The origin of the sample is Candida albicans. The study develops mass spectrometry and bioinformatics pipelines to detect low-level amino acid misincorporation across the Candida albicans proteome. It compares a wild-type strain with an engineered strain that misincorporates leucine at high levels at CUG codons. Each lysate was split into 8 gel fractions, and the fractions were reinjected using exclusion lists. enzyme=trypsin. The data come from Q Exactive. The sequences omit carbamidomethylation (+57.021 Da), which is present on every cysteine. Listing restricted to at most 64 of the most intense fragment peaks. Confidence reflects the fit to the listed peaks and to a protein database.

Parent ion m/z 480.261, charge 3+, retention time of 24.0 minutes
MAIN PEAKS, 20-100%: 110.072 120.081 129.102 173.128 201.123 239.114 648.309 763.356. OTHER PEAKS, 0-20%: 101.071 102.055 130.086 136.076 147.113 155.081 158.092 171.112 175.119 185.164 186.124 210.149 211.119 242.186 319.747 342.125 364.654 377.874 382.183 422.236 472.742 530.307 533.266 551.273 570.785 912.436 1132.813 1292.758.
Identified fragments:
mz,ion
147.113,y1
422.236,y3
551.273,y4
763.356,y6
382.183,y6(2+)
239.114,b2
129.102,y1-H2O
130.086,y1-NH3
533.266,y4-H2O
648.309,y5-H2O
530.307,b5-H2O
211.119,a2
242.186,int. LK
342.125,int. PDE
101.071,imm Q
102.055,imm E
110.072,imm H
120.081,imm F
Ranked matches:
* HTPVLKPDEFQK (fairly confident)
Mods: none
Chemical formula: C66H103N17O19
Calculated monoisotopic mass: 1437.7616 Da
Share of listed intensity explained: 65%
Bond coverage: 5 of 11
Taxon: Candida albicans
Measured neutral mass: 1437.761 Da